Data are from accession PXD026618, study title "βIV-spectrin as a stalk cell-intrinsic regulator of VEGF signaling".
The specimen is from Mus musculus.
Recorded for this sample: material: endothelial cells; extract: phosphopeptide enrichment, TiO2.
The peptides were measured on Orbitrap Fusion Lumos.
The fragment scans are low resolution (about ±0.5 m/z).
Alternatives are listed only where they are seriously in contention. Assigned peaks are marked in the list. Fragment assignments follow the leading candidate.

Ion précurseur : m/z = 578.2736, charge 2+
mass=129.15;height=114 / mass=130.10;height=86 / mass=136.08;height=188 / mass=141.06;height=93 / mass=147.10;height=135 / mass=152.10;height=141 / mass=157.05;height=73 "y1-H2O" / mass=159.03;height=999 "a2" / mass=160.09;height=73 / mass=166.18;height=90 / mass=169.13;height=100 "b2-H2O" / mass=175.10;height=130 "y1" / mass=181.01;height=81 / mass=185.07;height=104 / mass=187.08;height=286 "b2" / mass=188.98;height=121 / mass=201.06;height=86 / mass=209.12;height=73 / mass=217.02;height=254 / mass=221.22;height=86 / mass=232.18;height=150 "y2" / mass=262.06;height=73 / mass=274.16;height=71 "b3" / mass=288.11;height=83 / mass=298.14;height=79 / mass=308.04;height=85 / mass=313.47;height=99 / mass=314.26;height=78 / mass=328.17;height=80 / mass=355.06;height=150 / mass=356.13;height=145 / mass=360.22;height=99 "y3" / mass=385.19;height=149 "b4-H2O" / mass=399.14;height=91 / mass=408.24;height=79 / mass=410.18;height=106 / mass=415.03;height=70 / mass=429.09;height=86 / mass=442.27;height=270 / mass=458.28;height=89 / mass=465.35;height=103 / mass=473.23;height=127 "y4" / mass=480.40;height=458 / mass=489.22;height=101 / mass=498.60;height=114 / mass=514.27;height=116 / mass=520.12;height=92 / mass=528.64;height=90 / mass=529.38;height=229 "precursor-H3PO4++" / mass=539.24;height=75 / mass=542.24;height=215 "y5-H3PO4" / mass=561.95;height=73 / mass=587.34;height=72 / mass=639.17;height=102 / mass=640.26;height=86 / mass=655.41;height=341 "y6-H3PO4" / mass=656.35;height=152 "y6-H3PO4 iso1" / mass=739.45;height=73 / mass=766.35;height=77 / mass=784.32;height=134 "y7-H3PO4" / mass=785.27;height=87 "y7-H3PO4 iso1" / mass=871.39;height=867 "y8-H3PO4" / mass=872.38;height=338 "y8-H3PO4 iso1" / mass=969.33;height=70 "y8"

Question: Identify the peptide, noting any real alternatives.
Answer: SVSELS[Phospho]LQGR (99%)